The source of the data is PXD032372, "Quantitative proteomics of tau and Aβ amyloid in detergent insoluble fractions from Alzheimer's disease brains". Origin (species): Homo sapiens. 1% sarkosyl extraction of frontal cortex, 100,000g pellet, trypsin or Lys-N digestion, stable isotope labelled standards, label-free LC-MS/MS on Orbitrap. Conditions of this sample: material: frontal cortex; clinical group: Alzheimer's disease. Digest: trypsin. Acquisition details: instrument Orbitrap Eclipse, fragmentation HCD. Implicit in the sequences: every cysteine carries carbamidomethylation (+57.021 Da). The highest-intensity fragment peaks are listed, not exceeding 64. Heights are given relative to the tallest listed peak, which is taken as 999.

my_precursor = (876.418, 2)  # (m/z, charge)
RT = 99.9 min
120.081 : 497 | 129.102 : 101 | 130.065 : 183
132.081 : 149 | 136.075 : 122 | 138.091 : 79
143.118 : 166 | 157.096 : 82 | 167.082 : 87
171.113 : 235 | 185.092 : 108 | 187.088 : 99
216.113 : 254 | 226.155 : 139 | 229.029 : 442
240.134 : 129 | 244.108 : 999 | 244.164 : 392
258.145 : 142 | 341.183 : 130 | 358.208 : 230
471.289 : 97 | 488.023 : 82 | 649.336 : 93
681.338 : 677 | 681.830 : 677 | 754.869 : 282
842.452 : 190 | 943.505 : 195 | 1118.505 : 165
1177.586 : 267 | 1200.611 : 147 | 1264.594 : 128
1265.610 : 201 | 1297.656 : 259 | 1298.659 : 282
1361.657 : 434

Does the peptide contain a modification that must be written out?
Yes: oxidation on M7.

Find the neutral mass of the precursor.
1750.821 Da, the result of (m/z minus 1.00728) times 2.

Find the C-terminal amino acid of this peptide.
Lysine, K.

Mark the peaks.
244.164 → y2
358.208 → y3
471.289 → y4
842.452 → y7
943.505 → y8
1177.586 → y10
1264.594 → y11
1361.657 → y12
681.338 → y12++
754.869 → y13++
244.108 → b2
129.102 → y1-H2O
226.155 → y2-H2O
341.183 → y3-NH3
1200.611 → y11-CH4SO
1297.656 → y12-CH4SO
649.336 → y12-CH4SO++
216.113 → a2
157.096 → int. PS-CO
167.082 → int. PS-H2O
185.092 → int. PS
120.081 → imm F
1298.659 → y12-CH4SO isotope

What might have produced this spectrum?
#1 GWFPSSM(ox)TEEILNPK	99%

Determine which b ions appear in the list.
b2.

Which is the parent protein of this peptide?
Ephexin-1 (NGEF, Q8N5V2), residues 661 to 675.

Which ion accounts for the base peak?
The ion observed at m/z 244.108 is b2. It represents the first 2 residues (GW), charge 1+.